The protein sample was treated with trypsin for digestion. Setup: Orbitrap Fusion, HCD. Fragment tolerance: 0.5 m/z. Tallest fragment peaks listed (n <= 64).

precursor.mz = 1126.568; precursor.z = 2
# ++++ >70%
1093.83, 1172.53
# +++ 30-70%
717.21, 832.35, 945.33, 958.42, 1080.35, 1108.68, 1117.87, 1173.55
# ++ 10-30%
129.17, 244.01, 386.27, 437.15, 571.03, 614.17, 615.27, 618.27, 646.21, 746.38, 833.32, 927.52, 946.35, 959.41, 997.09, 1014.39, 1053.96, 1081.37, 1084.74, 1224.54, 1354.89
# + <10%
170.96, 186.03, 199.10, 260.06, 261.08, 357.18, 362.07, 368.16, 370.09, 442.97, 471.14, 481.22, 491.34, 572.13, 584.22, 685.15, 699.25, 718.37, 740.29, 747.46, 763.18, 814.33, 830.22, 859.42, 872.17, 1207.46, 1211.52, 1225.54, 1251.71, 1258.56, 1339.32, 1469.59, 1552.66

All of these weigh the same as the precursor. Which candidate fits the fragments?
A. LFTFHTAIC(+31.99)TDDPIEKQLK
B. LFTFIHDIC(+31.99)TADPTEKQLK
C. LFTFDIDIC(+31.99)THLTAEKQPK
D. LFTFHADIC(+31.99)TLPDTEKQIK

Option: D; peptide: LFTFHADIC(+31.99)TLPDTEKQIK. Matching b and y ions: 11 for A, 10 for B, 7 for C and 14 for D.

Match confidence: highly likely
Annotation: 244.01 (b2-NH3) | 260.06 (y2) | 261.08 (b2) | 362.07 (b3) | 370.09 (y3-H2O) | 481.22 (a4) | 491.34 (b4-H2O) | 618.27 (a5) | 646.21 (b5) | 699.25 (b6-H2O) | 717.21 (b6) | 718.37 (b6 iso1) | 746.38 (y6) | 747.46 (y6 iso1) | 814.33 (b7-H2O) | 832.35 (b7) | 833.32 (b7 iso1) | 945.33 (b8) | 946.35 (b8 iso1) | 958.42 (y8) | 959.41 (y8 iso1) | 1080.35 (b9) | 1081.37 (b9 iso1) | 1117.87 (precursor-H2O^2+) | 1172.53 (y10) | 1173.55 (y10 iso1)